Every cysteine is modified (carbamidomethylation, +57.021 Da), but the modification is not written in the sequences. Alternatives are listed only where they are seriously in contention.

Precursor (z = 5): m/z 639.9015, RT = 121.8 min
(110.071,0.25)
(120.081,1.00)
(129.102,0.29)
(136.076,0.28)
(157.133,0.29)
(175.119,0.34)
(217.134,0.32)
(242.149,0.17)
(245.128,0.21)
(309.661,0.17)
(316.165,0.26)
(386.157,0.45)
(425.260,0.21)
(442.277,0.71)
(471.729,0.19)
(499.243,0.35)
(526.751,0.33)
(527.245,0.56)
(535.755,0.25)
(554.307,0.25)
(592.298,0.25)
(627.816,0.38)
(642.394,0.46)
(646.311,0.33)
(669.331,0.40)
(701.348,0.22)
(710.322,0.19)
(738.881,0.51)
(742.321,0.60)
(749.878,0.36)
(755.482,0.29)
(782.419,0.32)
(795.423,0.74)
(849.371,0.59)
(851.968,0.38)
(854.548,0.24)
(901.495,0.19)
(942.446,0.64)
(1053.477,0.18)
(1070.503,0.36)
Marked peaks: immonium H at 110.071; immonium F at 120.081; y1 at 175.119; PF-28 internal at 217.134; IQ internal at 242.149; PF internal at 245.128; PFA internal at 316.165; b3 at 386.157; y3 at 425.260; y7(2+) at 471.729; b4 at 499.243; y8-18(2+) at 526.751; y8-17(2+) at 527.245; y8(2+) at 535.755; y4 at 554.307; y9(2+) at 592.298; y10(2+) at 627.816; b5 at 646.311; y5 at 669.331; y11(2+) at 701.348; b12(2+) at 742.321; y12(2+) at 749.878; y6 at 782.419; b14(2+) at 849.371; y7 at 942.446; y8-17 at 1053.477; y8 at 1070.503
Shortlist: {"[-17.0265]-QHHLFANKFDM[+15.9949]DVDPFAIQCLDEHLR": "near certain, 99%"}
Elemental formula: C142H207N39O42S2
Mass error: +0.3 ppm
Share of listed intensity explained: 67%
Protein match: Beta-1,3-galactosyl-O-glycosyl-glycoprotein beta-1,6-N-acetylglucosaminyltransferase (Gcnt1, Q09324)
Residues whose order the peaks leave open: Q1-H3, A6-D12, V13-D14, H24-L25

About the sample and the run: The sample analysed here came from Mus musculus. Experimental condition: genotype: wild type; material: kidney; extract: integral membrane fraction (carbonate-extracted); time: adult. Digestion was done with trypsin.